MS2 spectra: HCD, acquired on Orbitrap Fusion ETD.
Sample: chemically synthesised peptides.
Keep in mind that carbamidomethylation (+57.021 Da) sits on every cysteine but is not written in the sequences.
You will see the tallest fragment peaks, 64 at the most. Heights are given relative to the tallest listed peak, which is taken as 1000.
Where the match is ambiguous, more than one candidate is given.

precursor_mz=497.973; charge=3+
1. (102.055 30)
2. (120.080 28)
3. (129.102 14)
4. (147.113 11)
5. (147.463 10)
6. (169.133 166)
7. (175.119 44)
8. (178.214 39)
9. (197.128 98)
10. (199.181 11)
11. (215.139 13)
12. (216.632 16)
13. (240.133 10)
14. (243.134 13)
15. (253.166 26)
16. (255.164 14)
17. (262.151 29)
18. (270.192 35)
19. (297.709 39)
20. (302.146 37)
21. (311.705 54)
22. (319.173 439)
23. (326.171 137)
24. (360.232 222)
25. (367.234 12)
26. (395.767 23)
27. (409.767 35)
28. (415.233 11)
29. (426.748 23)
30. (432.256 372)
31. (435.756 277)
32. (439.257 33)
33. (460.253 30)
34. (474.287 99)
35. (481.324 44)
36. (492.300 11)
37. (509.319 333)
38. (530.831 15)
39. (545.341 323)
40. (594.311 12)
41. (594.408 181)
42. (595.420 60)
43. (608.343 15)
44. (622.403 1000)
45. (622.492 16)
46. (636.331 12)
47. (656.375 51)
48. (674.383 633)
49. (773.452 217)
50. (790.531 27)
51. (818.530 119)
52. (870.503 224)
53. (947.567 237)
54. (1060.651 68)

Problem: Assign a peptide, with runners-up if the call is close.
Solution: LRPAALPVELLGSR - 99%

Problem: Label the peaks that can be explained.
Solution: b6+ 622.40, y6+ 674.38, y3+ 319.17, y4+ 432.26, b5+ 509.32, y5+ 545.34, y8++ 435.76, b9+ 947.57, y8+ 870.50, b7++ 360.23, y7+ 773.45, a6+ 594.41, internal-PV-CO 169.13, internal-PVE 326.17, b8+ 818.53, b9++ 474.29, internal-PV 197.13, b10+ 1060.65, a6+ 13C 595.42, b6++ 311.71, y6-H2O+ 656.38, y1+ 175.12, a5+ 481.32, y3-NH3+ 302.15, b8++ 409.77, b2+ 270.19, internal-LPVE 439.26, imm. E 102.06, y2+ 262.15, a8+ 790.53, b2-NH3+ 253.17, y8-H2O++ 426.75, y4++ 216.63, b10++ 530.83, b5++ 255.16, internal-EL 243.13, internal-EL-CO 215.14, y9++ 492.30, y4-NH3+ 415.23, internal-PAA 240.13

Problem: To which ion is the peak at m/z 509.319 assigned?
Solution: m/z 509.319 is identified as b5+, representing the first 5 residues (LRPAA), charge 1+.